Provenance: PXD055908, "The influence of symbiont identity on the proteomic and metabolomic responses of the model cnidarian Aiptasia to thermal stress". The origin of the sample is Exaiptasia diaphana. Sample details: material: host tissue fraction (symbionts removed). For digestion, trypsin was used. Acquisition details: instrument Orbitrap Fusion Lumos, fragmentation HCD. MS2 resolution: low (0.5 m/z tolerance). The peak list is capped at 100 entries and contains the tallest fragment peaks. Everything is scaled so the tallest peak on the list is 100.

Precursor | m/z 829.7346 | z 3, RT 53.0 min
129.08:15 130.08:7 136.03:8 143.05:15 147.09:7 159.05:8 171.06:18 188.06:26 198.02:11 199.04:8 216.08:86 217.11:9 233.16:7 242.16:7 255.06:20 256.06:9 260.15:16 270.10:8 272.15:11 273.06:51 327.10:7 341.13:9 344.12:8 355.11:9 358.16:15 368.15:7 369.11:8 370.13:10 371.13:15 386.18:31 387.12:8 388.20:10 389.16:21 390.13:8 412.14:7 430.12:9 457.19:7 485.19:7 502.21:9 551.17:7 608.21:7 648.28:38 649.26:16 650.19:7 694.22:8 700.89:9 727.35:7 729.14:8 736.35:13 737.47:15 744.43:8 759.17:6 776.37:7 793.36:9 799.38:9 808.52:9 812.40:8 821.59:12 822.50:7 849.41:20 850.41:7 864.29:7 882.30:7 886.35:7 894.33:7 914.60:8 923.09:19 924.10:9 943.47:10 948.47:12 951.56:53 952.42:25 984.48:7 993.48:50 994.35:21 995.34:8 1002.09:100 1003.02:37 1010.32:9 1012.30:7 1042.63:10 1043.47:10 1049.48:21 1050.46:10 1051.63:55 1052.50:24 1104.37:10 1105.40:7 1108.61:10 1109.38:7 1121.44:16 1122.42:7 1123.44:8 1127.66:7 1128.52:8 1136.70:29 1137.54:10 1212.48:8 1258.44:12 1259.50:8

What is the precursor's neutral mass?
The value is 2486.182 Da, the product of (m/z − 1.00728) and 3.

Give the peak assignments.
147.09 is y1; 260.15 is y2; 388.20 is y3; 551.17 is y4; 648.28 is y5; 993.48 is y8; 1121.44 is y9; 1258.44 is y10; 737.47 is y12²⁺; 894.33 is y14²⁺; 923.09 is y15²⁺; 951.56 is y16²⁺; 1002.09 is y17²⁺; 1051.63 is y18²⁺; 1136.70 is y20²⁺; 216.08 is b2; 273.06 is b3; 386.18 is b4; 485.19 is b5; 1128.52 is b11; 129.08 is y1-H2O; 242.16 is y2-H2O; 198.02 is b2-H2O; 255.06 is b3-H2O; 368.15 is b4-H2O; 369.11 is b4-NH3; 188.06 is a2; 358.16 is a4; 457.19 is a5; 136.03 is immonium Y; 159.05 is immonium W; 387.12 is b4 13C; 649.26 is y5 13C; 994.35 is y8 13C; 1122.42 is y9 13C; 1259.50 is y10 13C

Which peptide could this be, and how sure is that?
NTGLVTGGQWNTHQGC(cam)QPYQIK
Probability correct: 99%
Alternative assignments: -

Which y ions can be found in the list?
y1, y2, y3, y4, y5, y8, y9, y10, y12, y14, y15, y16, y17, y18 and y20.

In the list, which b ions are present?
b2, b3, b4, b5 and b11.

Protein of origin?
Peptidase C1A papain C-terminal domain-containing protein (A0A913WWU2), residues 165 to 186.